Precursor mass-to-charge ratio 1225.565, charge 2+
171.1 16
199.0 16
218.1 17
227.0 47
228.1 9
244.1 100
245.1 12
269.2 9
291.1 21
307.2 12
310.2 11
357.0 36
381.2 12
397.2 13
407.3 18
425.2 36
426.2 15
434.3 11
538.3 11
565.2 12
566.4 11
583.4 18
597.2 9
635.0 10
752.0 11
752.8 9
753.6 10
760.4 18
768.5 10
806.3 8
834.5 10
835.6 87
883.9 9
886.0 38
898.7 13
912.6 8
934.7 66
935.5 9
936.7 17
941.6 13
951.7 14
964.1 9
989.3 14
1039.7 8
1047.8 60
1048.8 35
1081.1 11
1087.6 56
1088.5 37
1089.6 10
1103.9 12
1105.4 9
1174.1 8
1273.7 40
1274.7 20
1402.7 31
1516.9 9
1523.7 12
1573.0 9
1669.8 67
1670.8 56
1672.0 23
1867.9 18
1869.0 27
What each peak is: 218.1 -> y2 +AK; 434.3 -> y4 +SE; 597.2 -> y5 +Y; 760.4 -> y6 +Y; 1087.6 -> y9 +PTQ[Deamidated]; 1273.7 -> y11 +GE; 1402.7 -> y12 +E; 1573.0 -> y14 +GI; 1669.8 -> y15 +P; 835.6 -> y15(2+); 886.0 -> y16(2+) +T; 1867.9 -> y17 +P; 934.7 -> y17(2+); 1047.8 -> y19(2+) +PE; 244.1 -> b2 +DQ; 357.0 -> b3 +L; 583.4 -> b5 +PE; 227.0 -> b2-NH3; 565.2 -> b5-H2O; 1088.5 -> y9+i; 1274.7 -> y11+i; 1670.8 -> y15+i
Candidates, best first:
1. DQLPEPTPGIEGEPTQ[Deamidated]YYSEAK | fairly high, 95%
Intensity explained: 60%; Bond coverage: 13 of 21; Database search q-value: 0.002; Stretches of unproven order: D1-Q2, P4-E5, G9-I10, G12-E13, P14-Q16, S19-E20, A21-K22

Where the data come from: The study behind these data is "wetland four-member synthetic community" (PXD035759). Protein cleavage by trypsin. MS2 spectra: HCD, acquired on LTQ Orbitrap Elite. Fragments were measured at unit resolution, so match them within 0.5 m/z.